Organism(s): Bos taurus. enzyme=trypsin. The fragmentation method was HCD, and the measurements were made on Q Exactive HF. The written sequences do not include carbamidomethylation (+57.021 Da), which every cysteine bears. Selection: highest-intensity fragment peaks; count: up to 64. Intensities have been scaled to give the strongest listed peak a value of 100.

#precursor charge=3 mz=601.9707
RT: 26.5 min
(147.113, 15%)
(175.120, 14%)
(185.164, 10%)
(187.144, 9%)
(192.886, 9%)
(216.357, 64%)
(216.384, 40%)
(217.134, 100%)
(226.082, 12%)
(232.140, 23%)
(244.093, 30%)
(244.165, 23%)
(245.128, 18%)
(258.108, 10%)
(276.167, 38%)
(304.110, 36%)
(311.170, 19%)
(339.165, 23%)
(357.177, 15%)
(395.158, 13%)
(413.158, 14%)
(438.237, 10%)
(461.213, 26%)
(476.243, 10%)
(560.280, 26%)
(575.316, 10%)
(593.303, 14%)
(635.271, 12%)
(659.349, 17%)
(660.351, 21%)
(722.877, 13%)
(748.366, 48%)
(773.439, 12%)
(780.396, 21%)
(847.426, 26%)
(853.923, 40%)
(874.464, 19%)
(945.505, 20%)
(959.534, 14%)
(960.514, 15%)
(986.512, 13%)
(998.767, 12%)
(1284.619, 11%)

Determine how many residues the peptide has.
Length: 16 residues.

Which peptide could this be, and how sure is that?
PFDNTSRPSQVVAETR (confidence 0.99)

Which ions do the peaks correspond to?
y_1: 175.120
a_2: 217.134
b_2: 245.128
y_2: 276.167
y_4: 476.243
y_5: 575.316
y_13 2+: 722.877
y_14 2+: 780.396
y_15 2+: 853.923
y_9: 986.512